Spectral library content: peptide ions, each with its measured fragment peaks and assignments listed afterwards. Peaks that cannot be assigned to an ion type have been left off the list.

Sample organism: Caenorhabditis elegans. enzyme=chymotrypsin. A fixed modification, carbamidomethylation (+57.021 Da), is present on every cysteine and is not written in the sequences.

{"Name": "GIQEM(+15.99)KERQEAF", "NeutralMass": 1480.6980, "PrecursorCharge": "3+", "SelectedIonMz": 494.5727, "Mz": [143.118, 166.087, 171.113, 230.114, 237.124, 240.098, 258.109, 299.172, 650.327, 779.369, 907.464, 990.500, 1054.504, 1119.538, 1181.590, 1217.595, 1227.576, 1245.592, 1293.593], "rel": [1000, 443, 150, 60, 71, 90, 72, 58, 96, 147, 153, 126, 63, 46, 42, 40, 54, 39, 109], "ion": ["a2", "y1", "b2", "int QE-CO", "y2", "int QE-H2O", "int QE", "b3", "y5", "y6", "y7", "y8-CH4SO", "y8", "y9-CH4SO", "b10-CH4SO", "a10", "b10-H2O", "b10", "y10-H2O"]}
Chance of being right: 0.99